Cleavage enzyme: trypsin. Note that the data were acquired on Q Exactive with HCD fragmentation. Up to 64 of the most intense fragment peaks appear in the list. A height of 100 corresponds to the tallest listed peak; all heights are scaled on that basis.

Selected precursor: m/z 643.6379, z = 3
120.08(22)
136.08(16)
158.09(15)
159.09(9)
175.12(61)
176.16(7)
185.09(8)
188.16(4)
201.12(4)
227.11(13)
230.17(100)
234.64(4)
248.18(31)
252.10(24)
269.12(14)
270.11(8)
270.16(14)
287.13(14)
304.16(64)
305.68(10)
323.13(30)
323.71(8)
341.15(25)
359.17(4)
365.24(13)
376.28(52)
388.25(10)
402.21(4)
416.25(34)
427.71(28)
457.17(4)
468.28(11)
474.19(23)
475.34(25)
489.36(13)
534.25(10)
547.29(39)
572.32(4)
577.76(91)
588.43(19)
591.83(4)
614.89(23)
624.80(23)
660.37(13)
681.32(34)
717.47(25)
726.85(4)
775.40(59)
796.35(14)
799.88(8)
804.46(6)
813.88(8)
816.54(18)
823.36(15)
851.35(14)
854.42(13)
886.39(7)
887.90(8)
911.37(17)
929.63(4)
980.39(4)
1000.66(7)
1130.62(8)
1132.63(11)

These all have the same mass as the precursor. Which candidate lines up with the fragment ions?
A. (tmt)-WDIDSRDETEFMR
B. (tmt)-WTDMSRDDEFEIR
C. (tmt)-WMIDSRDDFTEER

C

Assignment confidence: 99%
Fragment matches:
  175.12 y1+ +R
  304.16 y2+ +E
  534.25 y4+ +TE
  681.32 y5+ +F
  796.35 y6+ +D
  911.37 y7+ +D
  577.76 y9++ +SR
  416.25 b1+ +(tmt)-W
  547.29 b2+ +M
  660.37 b3+ +I
  775.40 b4+ +D
  624.80 b8++
  158.09 y1-NH3+
  287.13 y2-NH3+
  388.25 a1+
  359.17 internal DSR
  474.19 internal DSRD
  120.08 imm F
  159.09 imm W
  230.17 tag ion